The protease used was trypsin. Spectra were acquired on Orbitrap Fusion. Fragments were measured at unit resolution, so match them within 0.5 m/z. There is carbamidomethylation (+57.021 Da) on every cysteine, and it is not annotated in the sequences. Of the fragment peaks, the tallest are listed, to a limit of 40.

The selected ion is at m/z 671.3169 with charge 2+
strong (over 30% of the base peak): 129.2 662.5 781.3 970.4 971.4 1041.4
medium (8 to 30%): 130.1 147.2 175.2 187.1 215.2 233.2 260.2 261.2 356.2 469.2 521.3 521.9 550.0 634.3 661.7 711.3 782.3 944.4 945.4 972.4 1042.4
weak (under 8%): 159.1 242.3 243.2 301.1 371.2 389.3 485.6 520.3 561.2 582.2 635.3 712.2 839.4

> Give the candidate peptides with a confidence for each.
ADNPYFNTMIR 0.99

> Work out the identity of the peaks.
m/z 175.2: y1 +R
m/z 520.3: y4 +TMI
m/z 634.3: y5 +N
m/z 781.3: y6 +F
m/z 944.4: y7 +Y
m/z 1041.4: y8 +P
m/z 521.3: y8^2+
m/z 187.1: b2 +AD
m/z 301.1: b3 +N
m/z 561.2: b5 +PY
m/z 159.1: a2
m/z 662.5: precursor-H2O^2+
m/z 635.3: y5 isotope
m/z 782.3: y6 isotope
m/z 945.4: y7 isotope
m/z 1042.4: y8 isotope

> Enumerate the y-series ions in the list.
y1, y4, y5, y6, y7 and y8.

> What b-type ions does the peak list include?
b2, b3 and b5.